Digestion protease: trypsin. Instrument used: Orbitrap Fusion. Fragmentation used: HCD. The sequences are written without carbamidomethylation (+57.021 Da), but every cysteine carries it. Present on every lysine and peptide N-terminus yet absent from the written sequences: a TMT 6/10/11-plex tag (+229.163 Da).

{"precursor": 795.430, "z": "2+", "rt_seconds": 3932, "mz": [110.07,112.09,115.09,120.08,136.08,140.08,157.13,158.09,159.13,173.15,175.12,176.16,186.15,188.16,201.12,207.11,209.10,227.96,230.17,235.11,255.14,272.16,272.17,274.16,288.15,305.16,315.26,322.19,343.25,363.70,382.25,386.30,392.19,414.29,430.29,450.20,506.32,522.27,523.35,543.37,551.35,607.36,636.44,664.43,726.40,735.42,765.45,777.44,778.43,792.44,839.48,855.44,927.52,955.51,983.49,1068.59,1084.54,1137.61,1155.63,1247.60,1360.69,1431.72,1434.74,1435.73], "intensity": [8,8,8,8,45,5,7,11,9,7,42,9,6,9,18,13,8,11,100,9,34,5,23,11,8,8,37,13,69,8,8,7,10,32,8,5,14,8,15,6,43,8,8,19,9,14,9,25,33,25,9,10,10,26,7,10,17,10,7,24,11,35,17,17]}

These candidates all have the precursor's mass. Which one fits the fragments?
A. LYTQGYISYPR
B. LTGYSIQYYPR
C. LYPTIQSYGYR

A. Looking at matched b and y ions, we get 15 for A, 5 for B and 5 for C.

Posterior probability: 0.99
Matched peaks: 230.17 (cleaved tag) | 343.25 (b1) | 136.08 (imm. Y) | 175.12 (y1) | 315.26 (a1) | 255.14 (y2-NH3) | 955.51 (b6) | 792.44 (b5) | 1247.60 (y10) | 272.17 (y2) | 201.12 (internal IS) | 1084.54 (y9) | 506.32 (b2) | 735.42 (b4) | 158.09 (y1-NH3) | 855.44 (y7) | 1137.61 (b8-H2O) | 927.52 (a6) | 1068.59 (b7) | 522.27 (y4) | 607.36 (b3) | 112.09 (imm. R-NH3) | 1155.63 (b8) | 983.49 (y8) | 450.20 (internal YTQG)